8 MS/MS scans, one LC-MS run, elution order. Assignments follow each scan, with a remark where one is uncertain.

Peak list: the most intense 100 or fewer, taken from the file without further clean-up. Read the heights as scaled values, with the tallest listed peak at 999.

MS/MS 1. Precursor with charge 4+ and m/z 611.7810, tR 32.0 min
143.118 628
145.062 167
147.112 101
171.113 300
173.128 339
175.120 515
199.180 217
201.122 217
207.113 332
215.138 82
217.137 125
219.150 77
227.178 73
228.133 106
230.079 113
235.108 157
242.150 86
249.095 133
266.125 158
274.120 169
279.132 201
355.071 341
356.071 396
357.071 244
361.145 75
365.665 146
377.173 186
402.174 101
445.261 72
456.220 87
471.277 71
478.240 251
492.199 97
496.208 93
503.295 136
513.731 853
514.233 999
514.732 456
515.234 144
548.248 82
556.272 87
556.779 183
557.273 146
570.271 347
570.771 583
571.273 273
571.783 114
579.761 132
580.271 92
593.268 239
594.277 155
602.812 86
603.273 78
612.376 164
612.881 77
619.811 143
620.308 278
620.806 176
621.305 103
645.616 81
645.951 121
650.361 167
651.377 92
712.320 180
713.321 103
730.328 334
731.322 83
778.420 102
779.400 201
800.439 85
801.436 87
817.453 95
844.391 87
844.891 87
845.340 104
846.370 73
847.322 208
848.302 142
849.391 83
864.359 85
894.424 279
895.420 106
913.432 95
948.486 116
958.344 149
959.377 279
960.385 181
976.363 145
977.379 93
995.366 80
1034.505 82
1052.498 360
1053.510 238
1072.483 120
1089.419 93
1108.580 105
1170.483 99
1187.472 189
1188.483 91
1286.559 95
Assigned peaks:
| m/z | ion |
|---|---|
| 175.12 | y1 +R |
| 478.24 | y3 +W(+15.99)T |
| 593.27 | y4 +D |
| 730.33 | y5 +H |
| 365.67 | y5++ |
| 845.34 | y6 +D |
| 1072.48 | y8 +IN |
| 1286.56 | y10 +VD |
| 712.32 | y11++ +H |
| 844.39 | y13++ +TY |
| 145.06 | b2 +GS |
| 620.31 | b6 |
| 579.76 | b10++ |
| 1170.48 | y9-NH3 |
| 274.12 | b3-H2O |
| 361.15 | b4-H2O |
| 603.27 | b6-NH3 |
| 570.77 | b10-H2O++ |
| 849.39 | b15-NH3++ |
| 571.27 | b10-H2O++ isotope |
| 844.89 | y13++ isotope |
Putative peptide: GSFSIQHTYHVDINDHDW(+15.99)TR
Probability: 0.75

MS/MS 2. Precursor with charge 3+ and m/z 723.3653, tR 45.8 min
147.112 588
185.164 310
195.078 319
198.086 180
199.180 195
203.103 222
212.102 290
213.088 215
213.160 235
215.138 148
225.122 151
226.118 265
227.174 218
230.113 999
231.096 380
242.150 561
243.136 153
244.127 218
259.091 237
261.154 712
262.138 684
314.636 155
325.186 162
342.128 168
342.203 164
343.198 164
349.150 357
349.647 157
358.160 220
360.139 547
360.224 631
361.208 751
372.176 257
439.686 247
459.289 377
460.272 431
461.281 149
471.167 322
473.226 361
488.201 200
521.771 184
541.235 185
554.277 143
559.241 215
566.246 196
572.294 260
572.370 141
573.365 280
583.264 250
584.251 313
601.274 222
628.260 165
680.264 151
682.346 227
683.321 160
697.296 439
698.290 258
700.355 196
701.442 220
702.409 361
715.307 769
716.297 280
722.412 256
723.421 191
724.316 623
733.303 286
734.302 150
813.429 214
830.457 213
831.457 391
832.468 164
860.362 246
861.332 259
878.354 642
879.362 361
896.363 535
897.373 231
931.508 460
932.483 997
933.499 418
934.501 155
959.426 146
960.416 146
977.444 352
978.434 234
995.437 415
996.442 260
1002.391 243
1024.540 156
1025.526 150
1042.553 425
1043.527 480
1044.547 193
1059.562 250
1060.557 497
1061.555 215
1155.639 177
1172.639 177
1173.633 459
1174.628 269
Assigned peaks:
| m/z | ion |
|---|---|
| 147.11 | y1 +K |
| 262.14 | y2 +N(+0.98) |
| 361.21 | y3 +V |
| 460.27 | y4 +V |
| 573.37 | y5 +L |
| 702.41 | y6 +E |
| 831.46 | y7 +E |
| 932.48 | y8 +T |
| 1060.56 | y9 +Q |
| 1173.63 | y10 +L |
| 230.11 | b2 +TQ |
| 559.24 | b6 |
| 733.30 | b8 +SS |
| 896.36 | b9 +Y |
| 995.44 | b10 +V |
| 244.13 | y2-H2O |
| 343.20 | y6-NH3++ |
| 813.43 | y7-H2O |
| 1042.55 | y9-H2O |
| 1043.53 | y9-NH3 |
| 521.77 | y9-H2O++ |
| 1155.64 | y10-H2O |
| 212.10 | b2-H2O |
| 213.09 | b2-NH3 |
| 541.24 | b6-H2O |
| 628.26 | b7-H2O |
| 715.31 | b8-H2O |
| 716.30 | b8-NH3 |
| 878.35 | b9-H2O |
| 977.44 | b10-H2O |
| 978.43 | b10-NH3 |
| 185.16 | internal VL-CO |
| 203.10 | internal TE-CO |
| 213.16 | internal VL |
| 231.10 | internal TE |
| 242.15 | internal LQ |
| 259.09 | internal EE |
| 342.13 | internal TEE-H2O |
| 342.20 | internal ELV |
| 360.14 | internal TEE |
| 372.18 | internal EEL |
| 473.23 | internal TEEL |
| 734.30 | b8 isotope |
| 832.47 | y7 isotope |
| 879.36 | b9-H2O isotope |
| 897.37 | b9 isotope |
| 996.44 | b10 isotope |
| 1061.56 | y9 isotope |
| 1174.63 | y10 isotope |
Putative peptide: TQGGSQSSYVLQTEELVVN(+0.98)K
Probability: 0.50
Other possibilities: TQGGSQSSYVLQTEELVVNK via the M+1 peak (confidence 0.25); TQGGSQSSYVLQ(+0.98)TEELVVNK (confidence 0.10)

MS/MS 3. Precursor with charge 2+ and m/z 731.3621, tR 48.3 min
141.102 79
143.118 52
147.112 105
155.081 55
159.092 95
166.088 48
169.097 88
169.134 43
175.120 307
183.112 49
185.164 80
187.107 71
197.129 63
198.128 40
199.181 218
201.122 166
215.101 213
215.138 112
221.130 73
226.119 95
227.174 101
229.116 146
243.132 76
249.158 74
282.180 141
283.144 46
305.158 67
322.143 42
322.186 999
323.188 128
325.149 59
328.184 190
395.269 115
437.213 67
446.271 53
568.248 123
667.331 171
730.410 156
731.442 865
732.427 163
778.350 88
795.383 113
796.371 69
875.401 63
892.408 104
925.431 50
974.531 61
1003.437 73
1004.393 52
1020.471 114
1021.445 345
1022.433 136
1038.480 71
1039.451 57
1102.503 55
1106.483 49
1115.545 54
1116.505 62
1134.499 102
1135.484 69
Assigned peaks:
| m/z | ion |
|---|---|
| 175.12 | y1 +R |
| 322.19 | y2 +F |
| 437.21 | y3 +D |
| 568.25 | y4 +M |
| 892.41 | y7 +N(-17.03)QV |
| 1021.45 | y8 +E |
| 1134.50 | y9 +I |
| 215.10 | b2 +VD |
| 328.18 | b3 +I |
| 667.33 | b6 +IEN(-17.03) |
| 795.38 | b7 +Q |
| 305.16 | y2-NH3 |
| 1003.44 | y8-H2O |
| 1004.39 | y8-NH3 |
| 1116.51 | y9-H2O |
| 778.35 | b7-NH3 |
| 187.11 | a2 |
| 199.18 | internal II-CO |
| 201.12 | internal DI-CO |
| 215.14 | internal IE-CO |
| 227.17 | internal II |
| 229.12 | internal DI |
| 243.13 | internal IE |
| 325.15 | internal N(-17.03)QV |
| 323.19 | y2 isotope |
Putative peptide: VDIIEN(-17.03)QVMDFR
Probability: 0.60
Other possibilities: VDIIENQ(-17.03)VMDFR (confidence 0.15)
Same sequence; the site is what is uncertain.

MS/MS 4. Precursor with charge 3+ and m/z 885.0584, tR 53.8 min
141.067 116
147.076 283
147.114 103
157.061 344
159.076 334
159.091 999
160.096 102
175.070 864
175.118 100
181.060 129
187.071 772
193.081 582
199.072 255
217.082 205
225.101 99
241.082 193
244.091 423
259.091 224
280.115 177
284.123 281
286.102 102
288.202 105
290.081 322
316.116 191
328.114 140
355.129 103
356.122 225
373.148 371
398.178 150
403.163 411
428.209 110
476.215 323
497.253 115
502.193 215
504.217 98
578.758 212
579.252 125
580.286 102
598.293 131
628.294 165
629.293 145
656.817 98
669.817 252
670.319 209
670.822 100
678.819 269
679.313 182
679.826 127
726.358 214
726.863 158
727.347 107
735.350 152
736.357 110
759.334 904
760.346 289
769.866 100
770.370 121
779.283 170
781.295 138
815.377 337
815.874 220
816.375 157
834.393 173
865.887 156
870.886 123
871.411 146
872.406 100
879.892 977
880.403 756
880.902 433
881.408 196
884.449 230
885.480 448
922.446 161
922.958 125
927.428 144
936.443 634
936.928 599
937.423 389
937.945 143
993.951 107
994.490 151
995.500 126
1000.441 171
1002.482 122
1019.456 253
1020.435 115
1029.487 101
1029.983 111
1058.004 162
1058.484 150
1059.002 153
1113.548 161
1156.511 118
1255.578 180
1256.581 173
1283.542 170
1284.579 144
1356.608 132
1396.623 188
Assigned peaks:
| m/z | ion |
|---|---|
| 193.08 | y2 +SS |
| 280.12 | y3 +S |
| 781.30 | y7 |
| 476.22 | b4 |
| 759.33 | b7 +PAD |
| 1019.46 | b9 +PY |
| 1156.51 | b10 +H |
| 578.76 | b10++ |
| 1255.58 | b11 +V |
| 628.29 | b11++ |
| 1356.61 | b12 +T |
| 678.82 | b12++ |
| 735.35 | b13++ +I |
| 815.38 | b14++ +C(+57.02) |
| 879.89 | b15++ +E |
| 936.44 | b16++ +I |
| 1029.49 | b17++ +W |
| 1058.00 | b18++ +G |
| 175.07 | y2-H2O |
| 669.82 | b12-H2O++ |
| 726.36 | b13-H2O++ |
| 870.89 | b15-H2O++ |
| 927.43 | b16-H2O++ |
| 159.08 | internal AD-CO |
| 187.07 | internal AD |
| 199.07 | internal SE-H2O |
| 217.08 | internal SE |
| 241.08 | internal EE-H2O |
| 259.09 | internal EE |
| 284.12 | internal PAD |
| 290.08 | internal C(+57.02)E |
| 316.12 | internal GEE |
| 373.15 | internal WGE |
| 403.16 | internal IC(+57.02)E |
| 497.25 | internal PYHV |
| 502.19 | internal WGEE |
| 159.09 | imm(W) |
| 160.10 | imm(W) isotope |
| 670.32 | b12-H2O++ isotope |
| 670.82 | b12-H2O++ 2nd isotope |
| 726.86 | b13-H2O++ isotope |
| 815.87 | b14++ isotope |
| 816.38 | b14++ 2nd isotope |
| 1029.98 | b17++ isotope |
| 1256.58 | b11 isotope |
Putative peptide: KSEMPADPYHVTIC(+57.02)EIWGEESSS via the M+1 peak
Probability: 0.99

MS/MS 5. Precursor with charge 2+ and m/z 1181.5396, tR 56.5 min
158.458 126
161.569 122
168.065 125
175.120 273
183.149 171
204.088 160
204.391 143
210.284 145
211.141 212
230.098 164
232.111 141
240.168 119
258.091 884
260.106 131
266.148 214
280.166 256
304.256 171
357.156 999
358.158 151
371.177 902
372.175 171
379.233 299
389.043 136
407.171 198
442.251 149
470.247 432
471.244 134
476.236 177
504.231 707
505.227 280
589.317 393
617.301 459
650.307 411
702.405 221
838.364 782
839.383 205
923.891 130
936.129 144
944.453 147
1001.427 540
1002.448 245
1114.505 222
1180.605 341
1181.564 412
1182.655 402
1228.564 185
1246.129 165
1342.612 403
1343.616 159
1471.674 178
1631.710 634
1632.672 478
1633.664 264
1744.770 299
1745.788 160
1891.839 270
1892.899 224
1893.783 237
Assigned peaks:
| m/z | ion |
|---|---|
| 175.12 | y1 +R |
| 650.31 | y6 |
| 838.36 | y8 +GM |
| 1001.43 | y9 +Y |
| 1114.51 | y10 +L |
| 1228.56 | y11 +N |
| 1342.61 | y12 +N |
| 1471.67 | y13 +E |
| 1631.71 | y14 +C(+57.02) |
| 1744.77 | y15 +I |
| 1891.84 | y16 +F |
| 211.14 | b2 +LP |
| 371.18 | b3 +C(+57.02) |
| 470.25 | b4 +V |
| 617.30 | b5 +F |
| 183.15 | a2 |
| 442.25 | a4 |
| 589.32 | a5 |
| 230.10 | internal PC(+57.02)-CO |
| 232.11 | internal C(+57.02)V-CO |
| 258.09 | internal PC(+57.02) |
| 260.11 | internal C(+57.02)V |
| 504.23 | internal PC(+57.02)VF |
| 1343.62 | y12 isotope |
| 1745.79 | y15 isotope |
Putative peptide: LPC(+57.02)VFIC(+57.02)ENNLYGMGTSTER via the M+1 peak
Probability: 0.99

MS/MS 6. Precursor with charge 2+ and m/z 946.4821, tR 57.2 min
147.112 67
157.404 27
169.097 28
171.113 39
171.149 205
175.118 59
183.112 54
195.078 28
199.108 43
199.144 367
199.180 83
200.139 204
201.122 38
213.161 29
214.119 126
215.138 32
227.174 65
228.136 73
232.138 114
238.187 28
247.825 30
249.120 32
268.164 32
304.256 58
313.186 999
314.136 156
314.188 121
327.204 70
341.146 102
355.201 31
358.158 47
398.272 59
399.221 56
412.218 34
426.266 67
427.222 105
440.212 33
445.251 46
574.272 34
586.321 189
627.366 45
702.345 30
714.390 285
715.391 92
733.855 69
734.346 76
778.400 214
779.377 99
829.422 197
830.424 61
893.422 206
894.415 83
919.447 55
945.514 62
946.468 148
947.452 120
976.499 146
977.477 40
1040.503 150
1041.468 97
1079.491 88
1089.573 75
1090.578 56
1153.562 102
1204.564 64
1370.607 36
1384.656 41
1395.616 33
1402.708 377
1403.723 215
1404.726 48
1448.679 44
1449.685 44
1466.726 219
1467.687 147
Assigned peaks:
| m/z | ion |
|---|---|
| 175.12 | y1 +R |
| 232.14 | y2 +G |
| 445.25 | y4 +NV |
| 778.40 | y7 +SVM(+15.99) |
| 893.42 | y8 +N(+0.98) |
| 1040.50 | y9 +F |
| 1153.56 | y10 +L |
| 733.86 | y13++ +PTD |
| 199.14 | b2 +VV |
| 313.19 | b3 +N |
| 426.27 | b4 +L |
| 714.39 | y7-CH4SO |
| 1089.57 | y10-CH4SO |
| 1448.68 | y13-H2O |
| 1449.69 | y13-NH3 |
| 171.15 | a2 |
| 398.27 | a4 |
| 314.14 | internal PTD |
| 327.20 | internal VNL |
| 314.19 | b3 isotope |
| 715.39 | y7-CH4SO isotope |
| 1090.58 | y10-CH4SO isotope |
Putative peptide: VVNLPTDLFN(+0.98)SVM(+15.99)NVGR
Probability: 0.95

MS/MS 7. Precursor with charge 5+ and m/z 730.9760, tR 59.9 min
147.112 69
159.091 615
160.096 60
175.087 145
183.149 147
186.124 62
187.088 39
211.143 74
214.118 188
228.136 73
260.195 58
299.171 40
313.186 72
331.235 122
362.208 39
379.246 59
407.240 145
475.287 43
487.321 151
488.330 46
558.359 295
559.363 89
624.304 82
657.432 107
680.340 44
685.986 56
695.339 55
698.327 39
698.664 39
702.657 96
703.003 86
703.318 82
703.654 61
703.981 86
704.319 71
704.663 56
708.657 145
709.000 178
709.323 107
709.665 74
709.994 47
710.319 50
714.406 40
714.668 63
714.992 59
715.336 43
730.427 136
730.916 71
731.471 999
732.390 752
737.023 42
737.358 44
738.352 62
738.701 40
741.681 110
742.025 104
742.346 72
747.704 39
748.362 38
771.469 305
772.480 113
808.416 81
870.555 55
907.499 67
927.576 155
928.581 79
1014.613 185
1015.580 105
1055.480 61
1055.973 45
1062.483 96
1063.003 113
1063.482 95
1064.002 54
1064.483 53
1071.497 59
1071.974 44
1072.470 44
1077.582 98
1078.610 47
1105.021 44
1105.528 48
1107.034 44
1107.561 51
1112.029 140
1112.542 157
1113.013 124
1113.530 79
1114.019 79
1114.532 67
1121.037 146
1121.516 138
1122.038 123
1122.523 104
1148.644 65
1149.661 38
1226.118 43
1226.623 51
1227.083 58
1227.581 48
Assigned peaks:
| m/z | ion |
|---|---|
| 147.11 | y1 +K |
| 260.20 | y2 +L |
| 331.24 | y3 +A |
| 487.32 | y5 +GV |
| 558.36 | y6 +A |
| 657.43 | y7 +V |
| 771.47 | y8 +N |
| 870.56 | y9 +V |
| 927.58 | y10 +G |
| 1014.61 | y11 +S |
| 407.24 | b4 |
| 1071.50 | b20++ |
| 714.67 | b20+++ |
| 1121.04 | b21++ +V |
| 747.70 | b21+++ |
| 1226.12 | b23++ +PL |
| 1107.56 | b32+++ |
| 1062.48 | b20-H2O++ |
| 1112.03 | b21-H2O++ |
| 379.25 | a4 |
| 183.15 | internal PL-CO |
| 186.12 | internal VN-CO |
| 211.14 | internal PL |
| 214.12 | internal VN |
| 228.14 | internal VAG |
| 299.17 | internal AGVA |
| 313.19 | internal VNV |
| 159.09 | imm(W) |
| 160.10 | imm(W) isotope |
| 559.36 | y6 isotope |
| 928.58 | y10 isotope |
| 1226.62 | b23++ isotope |
Putative peptide: LGVHPTSC(+57.02)HGWIIGE(+14.02)HGDSSVPLWSGVNVAGVALK
Probability: 0.45
Other possibilities: LGVHPTSC(+57.02)HGWIIGEHGD(+14.02)SSVPLWSGVNVAGVALK (confidence 0.20)
Same sequence; the site is what is uncertain.

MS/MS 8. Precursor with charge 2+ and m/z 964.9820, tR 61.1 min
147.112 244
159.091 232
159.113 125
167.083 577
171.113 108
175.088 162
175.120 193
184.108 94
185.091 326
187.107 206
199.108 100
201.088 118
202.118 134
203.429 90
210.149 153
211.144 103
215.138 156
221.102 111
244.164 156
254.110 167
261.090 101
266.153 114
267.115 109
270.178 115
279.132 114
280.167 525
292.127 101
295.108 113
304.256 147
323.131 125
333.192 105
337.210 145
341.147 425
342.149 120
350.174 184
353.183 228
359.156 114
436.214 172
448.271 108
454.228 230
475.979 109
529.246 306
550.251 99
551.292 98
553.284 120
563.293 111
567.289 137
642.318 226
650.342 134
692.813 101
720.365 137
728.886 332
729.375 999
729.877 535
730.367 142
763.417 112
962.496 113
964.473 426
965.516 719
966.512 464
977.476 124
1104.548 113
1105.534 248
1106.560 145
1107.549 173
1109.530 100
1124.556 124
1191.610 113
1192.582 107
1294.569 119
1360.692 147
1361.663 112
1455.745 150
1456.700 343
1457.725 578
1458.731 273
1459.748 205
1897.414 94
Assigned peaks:
| m/z | ion |
|---|---|
| 147.11 | y1 +K |
| 567.29 | y4 +AFW(+15.99) |
| 1105.53 | y9 |
| 553.28 | y9++ |
| 1192.58 | y10 +S |
| 1360.69 | y12 +PA |
| 1457.73 | y13 +P |
| 729.38 | y13++ |
| 359.16 | b4 |
| 720.37 | y13-H2O++ |
| 254.11 | b3-H2O |
| 341.15 | b4-H2O |
| 454.23 | b5-H2O |
| 551.29 | b6-H2O |
| 353.18 | internal PPAS |
| 159.09 | imm(W) |
| 342.15 | b4-H2O isotope |
| 729.88 | y13++ isotope |
| 1458.73 | y13 isotope |
Putative peptide: SSPSLPPASPC(+57.02)PALAFW(+15.99)K
Probability: 0.25
Other possibilities: SSPSLPPASP(+15.99)C(+57.02)PALAFWK (confidence 0.05); SSPSLPPASPC(+57.02)P(+15.99)ALAFWK (confidence 0.05)
Same sequence; the site is what is uncertain.

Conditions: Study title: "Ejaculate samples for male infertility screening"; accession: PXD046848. The sample originates from Homo sapiens. The study compares the proteome of whole ejaculate with the proteomes of seminal plasma and spermatozoa separated from the same ejaculate. The aim is to judge whether ejaculate can serve as a simple specimen for protein markers of male fertility. Semen came from three healthy normozoospermic fertile donors; each fraction was measured by label-free shotgun proteomics with technical replicate injections. The sample: material: spermatozoa; clinical group: healthy normozoospermic fertile. Digestion protease: trypsin. Instrument = Q Exactive HF.